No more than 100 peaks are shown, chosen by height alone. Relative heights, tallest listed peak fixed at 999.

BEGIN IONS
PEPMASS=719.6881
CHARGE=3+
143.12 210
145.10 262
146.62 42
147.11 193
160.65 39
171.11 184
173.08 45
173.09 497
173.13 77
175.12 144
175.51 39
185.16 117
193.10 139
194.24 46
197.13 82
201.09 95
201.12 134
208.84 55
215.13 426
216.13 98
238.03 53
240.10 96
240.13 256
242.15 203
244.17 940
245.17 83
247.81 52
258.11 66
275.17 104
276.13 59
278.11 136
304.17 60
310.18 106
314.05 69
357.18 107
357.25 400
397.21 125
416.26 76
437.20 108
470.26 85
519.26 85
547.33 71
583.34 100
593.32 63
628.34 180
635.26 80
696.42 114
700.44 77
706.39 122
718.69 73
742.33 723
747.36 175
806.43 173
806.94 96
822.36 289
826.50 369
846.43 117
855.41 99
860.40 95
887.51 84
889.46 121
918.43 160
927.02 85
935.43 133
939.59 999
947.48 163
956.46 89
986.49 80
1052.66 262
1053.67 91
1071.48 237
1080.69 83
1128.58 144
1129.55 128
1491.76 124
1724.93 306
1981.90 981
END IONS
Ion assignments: b(7) = 822.36 | y(1) = 147.11 | y(6) = 747.36 | y(8) = 947.48 | b(8)-NH3 = 918.43 | a(1) = 193.10 | b(2) = 278.11 | b(8) = 935.43 | y(7) = 846.43 | y(4) = 519.26
First choice: (+57.02)-YGINTTDIFQTVDLWEGK
Conf.: toss-up
Neutral mass: 2156.042 Da

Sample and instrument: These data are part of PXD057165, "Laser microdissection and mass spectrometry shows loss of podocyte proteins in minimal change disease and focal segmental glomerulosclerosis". Derived from Homo sapiens. The sample: material: kidney glomeruli (laser-microdissected, FFPE biopsy); clinical group: membranous nephropathy. Protein digestion was performed with trypsin. Acquired on Q Exactive.